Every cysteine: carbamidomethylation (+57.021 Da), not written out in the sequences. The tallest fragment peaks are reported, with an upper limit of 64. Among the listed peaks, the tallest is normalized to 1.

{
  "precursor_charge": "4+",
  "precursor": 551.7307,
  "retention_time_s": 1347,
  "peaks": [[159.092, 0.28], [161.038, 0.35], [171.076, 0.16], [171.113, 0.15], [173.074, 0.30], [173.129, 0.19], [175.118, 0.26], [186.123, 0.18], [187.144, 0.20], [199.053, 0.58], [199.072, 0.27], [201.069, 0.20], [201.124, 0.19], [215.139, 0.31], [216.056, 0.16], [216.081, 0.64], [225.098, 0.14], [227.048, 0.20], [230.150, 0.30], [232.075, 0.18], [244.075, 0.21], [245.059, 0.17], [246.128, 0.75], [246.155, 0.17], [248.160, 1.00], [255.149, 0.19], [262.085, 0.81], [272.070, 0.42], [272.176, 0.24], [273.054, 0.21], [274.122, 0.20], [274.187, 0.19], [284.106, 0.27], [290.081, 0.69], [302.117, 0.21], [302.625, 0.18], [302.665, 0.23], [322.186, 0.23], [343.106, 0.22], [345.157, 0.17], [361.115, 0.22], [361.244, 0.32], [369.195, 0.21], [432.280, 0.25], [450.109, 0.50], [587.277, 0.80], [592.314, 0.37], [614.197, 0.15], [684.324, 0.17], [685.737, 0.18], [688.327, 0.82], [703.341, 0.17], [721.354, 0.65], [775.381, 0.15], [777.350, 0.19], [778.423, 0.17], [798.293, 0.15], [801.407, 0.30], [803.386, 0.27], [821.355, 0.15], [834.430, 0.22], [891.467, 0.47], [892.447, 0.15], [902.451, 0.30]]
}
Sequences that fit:
1) CECLNCHSDHGLECALTK, 99%
Chemical formula: C86H138N28O32S4 | Monoisotopic mass: 2202.8915 Da | Explained intensity: 38% | Bond coverage: 11 of 17 | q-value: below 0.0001 | Protein match: Thioredoxin protein 1 (EmuJ_000317800, A0A068XUY7) | Location: 146-163 | Protein's organism: Echinococcus multilocularis | Precursor neutral mass: 2202.894 Da
Ions assigned:
- 248.160: y2
- 361.244: y3
- 432.280: y4
- 592.314: y5
- 721.354: y6
- 834.430: y7
- 891.467: y8
- 684.324: y12²⁺
- 821.355: y14²⁺
- 290.081: b2
- 450.109: b3
- 685.737: b11²⁺
- 230.150: y2-H2O
- 703.341: y6-H2O
- 272.070: b2-H2O
- 798.293: b13-NH3²⁺
- 262.085: a2
- 343.106: int(ECA-H2O)
- 345.157: int(CAL)
- 361.115: int(ECA)

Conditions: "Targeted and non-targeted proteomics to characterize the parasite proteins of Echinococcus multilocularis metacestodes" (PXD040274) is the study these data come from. This sample is of Echinococcus multilocularis origin. Vesicle tissue lysed in 8 M urea, reduced, alkylated, short SDS-PAGE, lane cut into five slices, in-gel trypsin digestion; nanoLC C18 40-min gradient on Q Exactive, data-dependent top-10 label-free acquisition. Sample conditions: material: metacestode vesicle tissue; method: nanoLC C18, Q Exactive, data-dependent label-free. The sample was digested using trypsin. Precursors were fragmented using HCD.